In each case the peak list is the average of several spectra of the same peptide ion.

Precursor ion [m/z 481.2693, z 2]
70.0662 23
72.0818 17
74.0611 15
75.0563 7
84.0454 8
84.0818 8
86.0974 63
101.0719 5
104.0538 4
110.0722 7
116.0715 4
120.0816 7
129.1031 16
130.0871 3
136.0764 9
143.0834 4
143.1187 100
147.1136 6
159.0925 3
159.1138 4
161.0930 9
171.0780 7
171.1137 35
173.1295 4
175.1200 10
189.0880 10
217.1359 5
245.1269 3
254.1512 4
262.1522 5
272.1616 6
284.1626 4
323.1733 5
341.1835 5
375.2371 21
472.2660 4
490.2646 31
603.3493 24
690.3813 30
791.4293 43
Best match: GITSIDLSR
Reliability: very strong, 99%
PTMs: none
Chemical formula: C40H72N12O15
Monoisotopic mass: 960.5240 Da
Intensity explained: 73%
Bonds covered: 7 of 8
Matched peaks: 74.06 imm(T), 86.10 imm(L/I), 143.12 a2+, 161.09 internal TS-CO, 171.08 internal TS-H2O, 171.11 b2+, 175.12 y1+, 189.09 internal TS, 245.13 y2-NH3+, 254.15 b3-H2O+, 262.15 y2+, 272.16 b3+, 341.18 b4-H2O+, 375.24 y3+, 490.26 y4+, 603.35 y5+, 690.38 y6+, 791.43 y7+

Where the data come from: Species of origin: Escherichia coli. Acquired with HCD fragmentation.